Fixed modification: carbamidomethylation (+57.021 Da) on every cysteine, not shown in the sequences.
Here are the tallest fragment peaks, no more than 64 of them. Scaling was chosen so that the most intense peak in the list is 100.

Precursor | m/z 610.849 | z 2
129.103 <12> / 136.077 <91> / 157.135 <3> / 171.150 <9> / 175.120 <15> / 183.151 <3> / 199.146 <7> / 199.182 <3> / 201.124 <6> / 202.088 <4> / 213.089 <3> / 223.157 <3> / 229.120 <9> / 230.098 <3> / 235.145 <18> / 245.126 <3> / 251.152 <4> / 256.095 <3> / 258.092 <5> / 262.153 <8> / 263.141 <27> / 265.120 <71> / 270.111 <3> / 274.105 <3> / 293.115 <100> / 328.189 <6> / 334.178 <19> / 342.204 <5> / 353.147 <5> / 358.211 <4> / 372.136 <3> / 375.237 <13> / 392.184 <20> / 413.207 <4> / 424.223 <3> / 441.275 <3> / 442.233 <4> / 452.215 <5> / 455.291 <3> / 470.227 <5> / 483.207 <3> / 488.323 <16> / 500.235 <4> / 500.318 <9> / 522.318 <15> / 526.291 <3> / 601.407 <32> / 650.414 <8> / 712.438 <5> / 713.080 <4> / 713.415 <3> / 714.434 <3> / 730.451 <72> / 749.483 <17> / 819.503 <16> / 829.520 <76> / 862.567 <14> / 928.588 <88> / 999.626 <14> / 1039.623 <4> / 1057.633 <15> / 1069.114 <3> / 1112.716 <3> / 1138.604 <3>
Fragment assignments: y1 (175.120) | y2 (262.153) | y3 (375.237) | y4 (488.323) | y5 (601.407) | y6 (730.451) | y7 (829.520) | y8 (928.588) | y9 (1057.633) | b2 (293.115) | b3 (392.184) | y2-NH3 (245.126) | y3-NH3 (358.211) | y6-H2O (712.438) | y9-H2O (1039.623) | a2 (265.120) | internal-VV-CO (171.150) | internal-VV (199.146) | internal-LS (201.124) | internal-EV (229.120) | internal-EVV (328.189) | internal-VEL (342.204) | internal-VVEL (441.275) | internal-VELI (455.291) | imm Y (136.077)
Putative IDs:
* YEVVELILSR (prob. 0.99)
Theoretical neutral mass: 1219.6812 Da | Share of listed intensity explained: 71% | Organism: Trichoplusia ni | Residues whose order the peaks leave open: none

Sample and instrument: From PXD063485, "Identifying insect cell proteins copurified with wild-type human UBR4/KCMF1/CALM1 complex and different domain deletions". Sample source (organism): Trichoplusia ni. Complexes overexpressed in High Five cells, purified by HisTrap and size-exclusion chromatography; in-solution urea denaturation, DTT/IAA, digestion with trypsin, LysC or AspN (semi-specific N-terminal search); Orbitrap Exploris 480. The digestion used trypsin. The peptide ions were fragmented by HCD; the mass spectrometer was Orbitrap Exploris 480.